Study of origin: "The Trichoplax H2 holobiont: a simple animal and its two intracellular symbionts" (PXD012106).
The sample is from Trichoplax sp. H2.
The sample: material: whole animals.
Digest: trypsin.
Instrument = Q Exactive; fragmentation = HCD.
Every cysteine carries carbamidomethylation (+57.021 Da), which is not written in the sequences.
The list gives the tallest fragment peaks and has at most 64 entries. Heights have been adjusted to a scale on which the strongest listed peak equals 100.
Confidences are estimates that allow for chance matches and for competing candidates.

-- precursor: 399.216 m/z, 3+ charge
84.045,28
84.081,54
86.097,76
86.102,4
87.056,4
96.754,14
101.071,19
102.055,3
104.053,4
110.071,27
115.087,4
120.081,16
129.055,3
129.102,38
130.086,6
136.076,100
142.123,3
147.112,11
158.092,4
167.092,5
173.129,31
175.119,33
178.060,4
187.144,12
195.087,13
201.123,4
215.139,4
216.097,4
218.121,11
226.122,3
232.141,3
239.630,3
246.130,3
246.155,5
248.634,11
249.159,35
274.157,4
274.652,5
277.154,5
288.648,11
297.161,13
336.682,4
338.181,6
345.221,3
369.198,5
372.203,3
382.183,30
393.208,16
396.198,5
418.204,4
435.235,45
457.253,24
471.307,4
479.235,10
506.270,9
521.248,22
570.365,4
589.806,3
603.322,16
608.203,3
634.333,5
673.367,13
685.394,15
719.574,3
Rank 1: QNRPPPAPYR
Assignment confidence: 0.99
Could also be: nothing close
Molecular formula: C53H82N18O14 | Cleavages seen: 6 of 9 | Source protein: Eukaryotic translation initiation factor 3 subunit H (TRIADDRAFT_37963, B3S1H3)
Fragment matches: 84.045 is imm Q-NH3 | 87.056 is imm N | 101.071 is a1 | 136.076 is imm Y | 158.092 is y1-NH3 | 175.119 is y1 | 218.121 is y3 2+ | 239.630 is b4-H2O 2+ | 248.634 is b4 2+ | 288.648 is b5-NH3 2+ | 297.161 is b5 2+ | 336.682 is b6-H2O 2+ | 338.181 is y2 | 372.203 is b7-H2O 2+ | 382.183 is b3-NH3 | 393.208 is parent-H2O 3+ | 418.204 is y3-NH3 | 435.235 is y3 | 479.235 is b4-NH3 | 506.270 is y4 | 603.322 is y5